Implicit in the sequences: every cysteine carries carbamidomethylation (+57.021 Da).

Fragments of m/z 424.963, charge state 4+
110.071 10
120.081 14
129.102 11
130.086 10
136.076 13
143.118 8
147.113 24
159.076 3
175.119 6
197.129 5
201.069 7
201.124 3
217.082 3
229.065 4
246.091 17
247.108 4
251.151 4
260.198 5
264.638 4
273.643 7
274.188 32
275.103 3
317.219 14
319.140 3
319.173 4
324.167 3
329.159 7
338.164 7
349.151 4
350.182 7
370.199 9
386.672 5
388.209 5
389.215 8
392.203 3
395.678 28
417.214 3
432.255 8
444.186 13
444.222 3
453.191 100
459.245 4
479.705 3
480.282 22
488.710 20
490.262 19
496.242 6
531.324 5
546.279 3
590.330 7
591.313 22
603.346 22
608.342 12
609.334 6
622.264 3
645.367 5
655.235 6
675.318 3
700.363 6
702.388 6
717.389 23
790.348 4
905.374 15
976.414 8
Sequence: HIHASEDDALQYGIK
Estimated probability: 99%
Modifications: none
Molecular formula: C74H113N21O25
Share of listed intensity explained: 61%
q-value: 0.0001
Taxon: Dehalobacter restrictus
Precursor neutral mass: 1695.823 Da
Order not shown by the fragments: H1-I2
Ions assigned:
| m/z | ion |
|---|---|
| 110.071 | imm. H |
| 129.102 | y1-H2O |
| 130.086 | y1-NH3 |
| 136.076 | imm. Y |
| 147.113 | y1 |
| 159.076 | AS internal |
| 217.082 | SE internal |
| 251.151 | b2 |
| 260.198 | y2 |
| 264.638 | b5-H2O++ |
| 273.643 | b5++ |
| 317.219 | y3 |
| 329.159 | b6-H2O++ |
| 338.164 | b6++ |
| 349.151 | QYG internal |
| 370.199 | b3-H2O |
| 386.672 | b7-H2O++ |
| 388.209 | b3 |
| 395.678 | b7++ |
| 444.186 | b8-H2O++ |
| 453.191 | b8++ |
| 459.245 | b4 |
| 479.705 | b9-H2O++ |
| 480.282 | y4 |
| 488.710 | b9++ |
| 546.279 | b5 |
| 591.313 | y5-NH3 |
| 608.342 | y5 |
| 675.318 | b6 |
| 790.348 | b7 |
| 905.374 | b8 |
| 976.414 | b9 |
Likely co-fragmented peptide: FGNVLGSR [z=2] - y1 175.119, b3 319.140, y3 319.173, y4 432.255, y5 531.324, y6 645.367, y7 702.388

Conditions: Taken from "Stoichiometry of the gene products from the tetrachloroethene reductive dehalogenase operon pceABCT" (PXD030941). The origin of the sample is Dehalobacter restrictus. Proteins were proteolysed with trypsin. Tandem mass spectra were obtained on Orbitrap Exploris 480 by means of HCD fragmentation.